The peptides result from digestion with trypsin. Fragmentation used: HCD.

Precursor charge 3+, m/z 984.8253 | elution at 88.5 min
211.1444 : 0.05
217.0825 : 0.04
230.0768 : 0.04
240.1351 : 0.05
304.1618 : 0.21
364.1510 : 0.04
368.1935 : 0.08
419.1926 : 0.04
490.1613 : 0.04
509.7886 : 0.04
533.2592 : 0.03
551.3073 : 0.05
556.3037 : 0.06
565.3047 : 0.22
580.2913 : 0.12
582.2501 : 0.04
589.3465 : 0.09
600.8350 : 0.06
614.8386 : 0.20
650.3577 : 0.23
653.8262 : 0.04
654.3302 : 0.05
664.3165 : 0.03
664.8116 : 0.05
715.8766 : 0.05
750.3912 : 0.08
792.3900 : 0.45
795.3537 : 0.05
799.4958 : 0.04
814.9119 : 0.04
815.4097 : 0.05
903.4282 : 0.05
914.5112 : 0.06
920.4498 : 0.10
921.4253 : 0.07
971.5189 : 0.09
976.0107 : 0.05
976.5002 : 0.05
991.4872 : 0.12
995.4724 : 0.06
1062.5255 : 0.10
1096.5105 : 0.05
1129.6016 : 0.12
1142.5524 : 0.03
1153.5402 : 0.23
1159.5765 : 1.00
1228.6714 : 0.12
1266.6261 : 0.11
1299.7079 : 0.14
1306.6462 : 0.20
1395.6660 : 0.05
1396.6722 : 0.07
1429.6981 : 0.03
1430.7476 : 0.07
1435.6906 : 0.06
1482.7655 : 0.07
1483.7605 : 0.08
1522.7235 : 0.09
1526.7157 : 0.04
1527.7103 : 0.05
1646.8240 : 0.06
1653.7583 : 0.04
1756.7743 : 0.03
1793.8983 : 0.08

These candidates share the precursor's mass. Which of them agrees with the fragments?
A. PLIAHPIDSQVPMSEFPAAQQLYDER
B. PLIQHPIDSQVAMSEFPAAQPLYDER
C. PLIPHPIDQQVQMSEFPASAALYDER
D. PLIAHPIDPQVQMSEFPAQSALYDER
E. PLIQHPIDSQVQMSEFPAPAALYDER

Select B (PLIQHPIDSQVAMSEFPAAQPLYDER). How many b and y ions does each candidate match? 4 for A, 27 for B, 5 for C, 4 for D and 11 for E.

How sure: secure, 99%
Annotated peaks: 304.16: y2 +ER, 419.19: y3 +D, 582.25: y4 +Y, 792.39: y6 +PL, 920.45: y7 +Q, 991.49: y8 +A, 1062.53: y9 +A, 1159.58: y10 +P, 580.29: y10²⁺, 1306.65: y11 +F, 653.83: y11²⁺, 1435.69: y12 +E, 1522.72: y13 +S, 1653.76: y14 +M, 211.14: b2 +PL, 589.35: b5 +IQH, 914.51: b8 +PID, 1129.60: b10 +SQ, 565.30: b10²⁺, 1228.67: b11 +V, 614.84: b11²⁺, 1299.71: b12 +A, 650.36: b12²⁺, 1430.75: b13 +M, 715.88: b13²⁺, 1646.82: b15 +SE, 1793.90: b16 +F, 903.43: y7-NH3, 1142.55: y10-NH3, 556.30: b10-H2O²⁺, 750.39: b14-H2O²⁺, 814.91: b15-H2O²⁺, 815.41: b15-NH3²⁺, 217.08: internal SE, 240.14: internal PAA, 364.15: internal SEF, 368.19: internal PAAQ, 654.33: y11²⁺ 13C